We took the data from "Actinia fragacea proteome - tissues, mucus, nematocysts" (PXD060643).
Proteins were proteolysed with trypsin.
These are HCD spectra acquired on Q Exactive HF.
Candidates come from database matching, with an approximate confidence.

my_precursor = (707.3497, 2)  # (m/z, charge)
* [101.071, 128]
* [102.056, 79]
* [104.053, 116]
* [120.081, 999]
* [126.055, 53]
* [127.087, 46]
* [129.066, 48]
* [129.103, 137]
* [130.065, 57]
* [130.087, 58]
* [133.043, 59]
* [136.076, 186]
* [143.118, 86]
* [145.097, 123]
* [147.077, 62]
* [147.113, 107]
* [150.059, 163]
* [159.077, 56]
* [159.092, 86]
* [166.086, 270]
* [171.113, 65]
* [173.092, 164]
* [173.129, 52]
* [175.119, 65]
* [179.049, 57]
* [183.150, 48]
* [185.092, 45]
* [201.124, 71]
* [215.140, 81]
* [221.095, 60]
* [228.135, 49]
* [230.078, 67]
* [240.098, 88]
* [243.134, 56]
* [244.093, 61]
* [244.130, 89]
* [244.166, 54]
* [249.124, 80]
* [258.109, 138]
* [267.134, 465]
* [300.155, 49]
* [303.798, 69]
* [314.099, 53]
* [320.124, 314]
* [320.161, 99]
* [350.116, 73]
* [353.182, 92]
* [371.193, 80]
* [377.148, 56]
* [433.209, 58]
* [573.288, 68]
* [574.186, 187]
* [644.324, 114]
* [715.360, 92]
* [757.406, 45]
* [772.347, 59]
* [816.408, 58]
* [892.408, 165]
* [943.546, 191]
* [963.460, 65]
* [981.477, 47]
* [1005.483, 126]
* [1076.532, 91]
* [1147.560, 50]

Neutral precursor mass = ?
1412.685 Da, calculated as (m/z − 1.00728) × 2.

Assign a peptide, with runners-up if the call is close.
DGFISKEDLAATF
Match confidence: 0.99

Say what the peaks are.
* 120.08 = imm(F)
* 267.13 = y2
* 320.12 = b3
* 166.09 = y1
* 892.41 = b8
* 1005.48 = b9
* 320.16 = y3-H2O
* 1076.53 = b10
* 244.13 = internal-AAT
* 249.12 = y2-H2O
* 371.19 = internal-DLAA
* 102.06 = imm(E)
* 433.21 = b4
* 1147.56 = b11
* 300.16 = internal-DLA
* 981.48 = y9

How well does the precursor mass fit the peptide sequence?
By calculation the m/z is 707.3485, which means an error of +1.8 ppm.

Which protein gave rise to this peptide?
Myosin regulatory light polypeptide 9-like (LOC116288977, A0A6P8H882, Actinia tenebrosa), residues 48 to 60.

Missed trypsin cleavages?
1 altogether: after K6.